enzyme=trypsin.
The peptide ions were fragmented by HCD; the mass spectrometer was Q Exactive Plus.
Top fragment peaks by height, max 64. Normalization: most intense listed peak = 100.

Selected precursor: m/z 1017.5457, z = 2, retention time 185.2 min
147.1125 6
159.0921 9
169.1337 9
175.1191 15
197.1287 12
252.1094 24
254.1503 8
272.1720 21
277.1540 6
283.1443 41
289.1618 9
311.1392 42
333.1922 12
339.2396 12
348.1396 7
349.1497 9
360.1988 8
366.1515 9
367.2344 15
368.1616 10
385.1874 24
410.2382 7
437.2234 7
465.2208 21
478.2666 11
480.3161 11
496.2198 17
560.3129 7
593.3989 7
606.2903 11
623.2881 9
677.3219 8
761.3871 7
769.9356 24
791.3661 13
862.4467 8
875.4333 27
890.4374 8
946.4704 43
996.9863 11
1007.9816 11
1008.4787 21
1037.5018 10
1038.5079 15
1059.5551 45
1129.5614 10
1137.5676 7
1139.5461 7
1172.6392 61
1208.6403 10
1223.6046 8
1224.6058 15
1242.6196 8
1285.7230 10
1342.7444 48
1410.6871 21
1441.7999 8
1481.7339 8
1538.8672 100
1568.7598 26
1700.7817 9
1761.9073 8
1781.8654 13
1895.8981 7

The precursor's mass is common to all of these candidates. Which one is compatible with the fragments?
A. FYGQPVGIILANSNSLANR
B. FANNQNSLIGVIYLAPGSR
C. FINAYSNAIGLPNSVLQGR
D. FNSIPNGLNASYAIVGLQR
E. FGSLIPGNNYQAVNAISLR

Answer: A
b and y ions matched to peaks: 18 for A, 1 for B, 2 for C, 2 for D and 1 for E.

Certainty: 99%
Fragment matches: y1 (175.1191), y2 (289.1618), y3 (360.1988), y5 (560.3129), y7 (761.3871), y8 (875.4333), y9 (946.4704), y10 (1059.5551), y11 (1172.6392), y12 (1285.7230), y13 (1342.7444), y14 (1441.7999), y15 (1538.8672), y15++ (769.9356), b2 (311.1392), b3 (368.1616), b4 (496.2198), b8 (862.4467), y9-NH3++ (465.2208), a2 (283.1443), PV-CO internal (169.1337), PV internal (197.1287), PVG internal (254.1503), YGQ internal (349.1497), PVGI internal (367.2344), PVGII internal (480.3161), PVGIIL internal (593.3989)
Another precursor seems to contribute: HNNVSAWSVFVNASGEWK, 2+, precursor 1016.49. Ions: y1 (147.1125), b2 (252.1094), y2 (333.1922), b3 (366.1515), y5 (606.2903), b6 (623.2881), y6 (677.3219), y7 (791.3661), y8 (890.4374), y9 (1037.5018), y11 (1223.6046)